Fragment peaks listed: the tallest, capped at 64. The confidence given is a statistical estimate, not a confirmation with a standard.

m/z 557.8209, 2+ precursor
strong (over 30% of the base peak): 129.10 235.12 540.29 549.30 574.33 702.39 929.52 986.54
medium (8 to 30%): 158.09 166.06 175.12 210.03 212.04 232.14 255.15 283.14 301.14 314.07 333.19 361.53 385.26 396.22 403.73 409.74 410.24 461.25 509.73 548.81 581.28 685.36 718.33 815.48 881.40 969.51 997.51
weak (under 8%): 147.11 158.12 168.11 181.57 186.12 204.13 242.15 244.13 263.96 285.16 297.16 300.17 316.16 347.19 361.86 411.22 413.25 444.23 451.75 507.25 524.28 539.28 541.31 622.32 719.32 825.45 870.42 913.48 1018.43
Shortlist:
* KGNLQLQGTR | 0.99
Chemical formula: C46H83N17O15
Monoisotopic mass: 1113.6255 Da
Precursor error: +1.6 ppm
Bonds covered: 8 of 9
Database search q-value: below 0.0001
Protein: Chondroitin sulfate proteoglycan 4 (CSPG4, Q6UVK1)
Observed mass: 1113.627 Da
Order not fixed by the main ion series: G8-T9
Matched peaks: y1 175.12, y3 333.19, y4 461.25, y5 574.33, y6 702.39, y7 815.48, y8 929.52, y9 986.54, b2 186.12, b3 300.17, b4 413.25, b5 541.31, y1-17 158.09, y3-17 316.16, y4-17 444.23, y6-17 685.36, y9-17 969.51, b2-18 168.11, b3-17 283.14, b4-17 396.22, b5-17 524.28, a4 385.26, prec-18^2+ 548.81, prec-17^2+ 549.30, internal LQ 242.15, internal GNL 285.16

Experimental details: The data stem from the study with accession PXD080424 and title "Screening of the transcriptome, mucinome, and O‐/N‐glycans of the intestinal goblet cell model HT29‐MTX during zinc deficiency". The sample was taken from Homo sapiens. Proteolytic enzyme: trypsin. Precursors were fragmented using HCD; instrument: Orbitrap Eclipse.